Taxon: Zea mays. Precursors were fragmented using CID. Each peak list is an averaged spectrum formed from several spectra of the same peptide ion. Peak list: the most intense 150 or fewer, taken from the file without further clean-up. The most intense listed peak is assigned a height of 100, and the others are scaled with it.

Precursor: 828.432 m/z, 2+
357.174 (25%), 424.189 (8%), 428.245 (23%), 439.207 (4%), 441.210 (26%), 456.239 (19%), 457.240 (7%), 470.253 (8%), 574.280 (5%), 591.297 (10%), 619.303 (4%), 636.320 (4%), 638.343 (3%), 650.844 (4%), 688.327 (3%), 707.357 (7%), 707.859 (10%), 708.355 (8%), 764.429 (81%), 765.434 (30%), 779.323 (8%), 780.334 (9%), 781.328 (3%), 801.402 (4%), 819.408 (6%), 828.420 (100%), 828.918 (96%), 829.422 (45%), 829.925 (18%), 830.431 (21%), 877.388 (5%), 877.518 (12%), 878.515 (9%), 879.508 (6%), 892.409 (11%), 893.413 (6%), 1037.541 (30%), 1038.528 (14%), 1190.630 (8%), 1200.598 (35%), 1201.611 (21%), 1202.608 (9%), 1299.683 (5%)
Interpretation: LENVYC(cam)LPLIHER
Probability: 0.99
Elemental formula: C74H118N20O21S
Marked peaks:
- parent++, 828.420
- parent++ iso1, 828.918
- y6, 764.429
- parent++ iso2, 829.422
- y9, 1200.598
- y8, 1037.541
- y6 iso1, 765.434
- y3, 441.210
- b3, 357.174
- a4, 428.245
- y9 iso1, 1201.611
- b4, 456.239
- parent++ iso3, 829.925
- y8 iso1, 1038.528
- y7, 877.518
- b7, 892.409
- y11++ iso1, 707.859
- a5, 591.297
- y7 iso1, 878.515
- y9 iso2, 1202.608
- y11++ iso2, 708.355
- b6, 779.323
- y3-NH3, 424.189
- y11++, 707.357
- b4 iso1, 457.240
- b7 iso1, 893.413
- y7 iso2, 879.508
- parent-H2O++, 819.408
- y10, 1299.683
- b5, 619.303
- b4-NH3, 439.207